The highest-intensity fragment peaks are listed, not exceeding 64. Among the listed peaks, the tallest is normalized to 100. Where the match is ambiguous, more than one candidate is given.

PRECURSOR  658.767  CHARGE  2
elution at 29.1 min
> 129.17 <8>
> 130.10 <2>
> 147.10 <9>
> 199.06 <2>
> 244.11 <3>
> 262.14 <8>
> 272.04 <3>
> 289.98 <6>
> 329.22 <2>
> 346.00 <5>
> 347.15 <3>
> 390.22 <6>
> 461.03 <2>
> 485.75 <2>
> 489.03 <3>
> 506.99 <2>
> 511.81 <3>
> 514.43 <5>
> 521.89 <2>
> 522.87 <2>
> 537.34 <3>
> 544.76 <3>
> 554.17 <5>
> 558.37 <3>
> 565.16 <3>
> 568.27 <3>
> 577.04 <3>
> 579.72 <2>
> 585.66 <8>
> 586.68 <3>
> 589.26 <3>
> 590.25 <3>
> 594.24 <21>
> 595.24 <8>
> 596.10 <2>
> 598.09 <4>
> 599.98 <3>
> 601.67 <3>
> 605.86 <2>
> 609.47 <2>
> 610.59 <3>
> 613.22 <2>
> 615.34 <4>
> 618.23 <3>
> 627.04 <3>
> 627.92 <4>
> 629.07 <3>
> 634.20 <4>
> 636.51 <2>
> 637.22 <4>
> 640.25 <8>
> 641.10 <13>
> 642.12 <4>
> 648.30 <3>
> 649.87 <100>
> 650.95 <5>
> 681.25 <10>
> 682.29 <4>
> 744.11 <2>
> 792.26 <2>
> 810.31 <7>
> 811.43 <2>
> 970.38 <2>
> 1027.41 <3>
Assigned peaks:
mz,ion
147.10,y1+
244.11,y2-H2O+
262.14,y2+
272.04,b2-H2O+
289.98,b2+
390.22,y3+
489.03,b4-H2O+
506.99,b4+
537.34,y4+
594.24,y5+
595.24,y5+ M+1
649.87,parent-H2O++
681.25,y6+
682.29,y6+ M+1
792.26,y7-H2O+
810.31,y7+
811.43,y7+ M+1
970.38,y8+
1027.41,y9+
Sequence: EC(cam)GC(cam)ESGFKDK
Conf.: 0.99
Modified residues: carbamidomethylation on C2 and carbamidomethylation on C4
Formula: C52H81N15O21S2
Matched intensity: 56%
Cleavages seen: 9 of 10
Order not shown by the fragments: E1-C2

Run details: enzyme=trypsin. Fragmentation mode: HCD. Low-resolution MS/MS; allow 0.5 m/z on fragment masses.